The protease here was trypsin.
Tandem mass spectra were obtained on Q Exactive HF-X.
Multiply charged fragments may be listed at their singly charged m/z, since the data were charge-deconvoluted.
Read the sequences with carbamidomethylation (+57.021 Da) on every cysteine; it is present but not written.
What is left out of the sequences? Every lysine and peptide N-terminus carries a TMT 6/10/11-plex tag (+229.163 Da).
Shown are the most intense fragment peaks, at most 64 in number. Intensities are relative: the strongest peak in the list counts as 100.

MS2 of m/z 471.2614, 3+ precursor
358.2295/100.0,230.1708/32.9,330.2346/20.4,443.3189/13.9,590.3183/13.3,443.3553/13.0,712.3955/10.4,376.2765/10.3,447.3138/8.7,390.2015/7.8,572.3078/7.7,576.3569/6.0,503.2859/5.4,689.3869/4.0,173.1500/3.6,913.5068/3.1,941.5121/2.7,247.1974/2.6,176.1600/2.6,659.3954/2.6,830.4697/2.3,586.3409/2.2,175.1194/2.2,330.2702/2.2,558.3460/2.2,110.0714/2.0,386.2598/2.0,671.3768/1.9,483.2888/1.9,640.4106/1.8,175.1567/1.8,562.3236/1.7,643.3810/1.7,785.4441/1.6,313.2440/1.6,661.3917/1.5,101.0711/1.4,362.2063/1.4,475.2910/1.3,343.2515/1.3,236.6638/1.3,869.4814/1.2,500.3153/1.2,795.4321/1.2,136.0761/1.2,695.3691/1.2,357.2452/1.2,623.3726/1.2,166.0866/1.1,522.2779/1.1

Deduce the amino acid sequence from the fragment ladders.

A neutral mass of 1410.762 Da follows from the precursor at m/z 471.2614 with charge 3+.

y series | from C-terminus | start H2O + H+ (19.018):
y1 376.2765: +357.2587 = K(+229.16)
y2 447.3138: +71.0373 = A
y3 576.3569: +129.0431 = E
Difference between MH+ and the last y ion: 835.41 = a stretch of undetermined residues

Take a proton (1.007) as the start and read the b series from the N-terminus:
b1 390.2015: +389.1942 = C(+57.02) with the terminal +229.16
b2 503.2859: +113.0844 = L/I
b3 590.3183: +87.0324 = S
b4 689.3869: +99.0686 = V

Given the precursor mass, the b ion at 689.3869 and the y ion at 576.3569 break bonds that are 147.03 apart: M(+15.99)

We match the spectrum to CLSVM[Oxidation]EAK, calculated mass 1410.762 Da. The masses do not tell L from I, so that choice is not read from the ladders.

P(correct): 0.99
Ion assignments: 230.1708 is whole tag, 590.3183 is b3, 376.2765 is y1, 447.3138 is y2, 390.2015 is b1, 572.3078 is b3-H2O, 576.3569 is y3, 503.2859 is b2, 689.3869 is b4, 659.3954 is y4-CH4SO, 558.3460 is y3-H2O, 671.3768 is b4-H2O, 562.3236 is a3, 661.3917 is a4, 362.2063 is a1, 475.2910 is a2